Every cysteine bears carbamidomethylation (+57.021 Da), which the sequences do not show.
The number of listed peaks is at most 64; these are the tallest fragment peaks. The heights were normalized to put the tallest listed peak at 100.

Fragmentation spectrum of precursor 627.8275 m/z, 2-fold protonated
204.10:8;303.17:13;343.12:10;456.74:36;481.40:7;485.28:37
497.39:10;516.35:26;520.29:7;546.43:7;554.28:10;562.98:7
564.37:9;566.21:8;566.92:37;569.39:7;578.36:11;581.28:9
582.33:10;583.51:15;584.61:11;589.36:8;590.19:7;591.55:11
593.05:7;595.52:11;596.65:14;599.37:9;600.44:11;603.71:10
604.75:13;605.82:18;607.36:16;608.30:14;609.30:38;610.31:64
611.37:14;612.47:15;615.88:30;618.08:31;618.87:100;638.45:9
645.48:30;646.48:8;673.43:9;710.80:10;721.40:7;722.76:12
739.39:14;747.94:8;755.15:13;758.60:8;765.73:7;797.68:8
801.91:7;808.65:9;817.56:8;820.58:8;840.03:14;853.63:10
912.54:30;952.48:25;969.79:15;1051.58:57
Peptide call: (fo)-AWGPGLEGGVVGK, strong
Matched intensity: 49%
Bond coverage: 8 of 12
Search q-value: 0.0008
Protein: Filamin-A (FLNA, P21333)
Organism: Homo sapiens
Order taken from the database: P4-G5, G8-V10, G12-K13
Peak annotations: {"y(2)": 204.10, "y(3)": 303.17, "b(3)": 343.12, "y(10)^2": 456.74, "y(11)^2": 485.28, "b(5)": 497.39, "y(6)": 516.35, "y(12)-H2O^2": 569.39, "y(12)^2": 578.36, "a(6)": 582.33, "b(6)": 610.31, "b(6) 13C": 611.37, "p-H2O^2": 618.87, "y(7)": 645.48, "y(7) 13C": 646.48, "b(7)-H2O": 721.40, "b(7)": 739.39, "y(8)": 758.60, "y(10)": 912.54, "b(10)": 952.48, "b(11)": 1051.58}

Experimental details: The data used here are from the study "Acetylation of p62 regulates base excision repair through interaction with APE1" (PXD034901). Sample origin: Homo sapiens. Experimental condition: material: cells; genotype: Flag-p62 K264Q (acetylation-mimic) expression; treatment: pull-down bait Flag-p62-K264Q; extract: Flag-M2 affinity purification. The sample was digested using trypsin. Spectra were recorded on LTQ Orbitrap Elite using CID fragmentation. Fragments were measured at unit resolution, so match them within 0.5 m/z.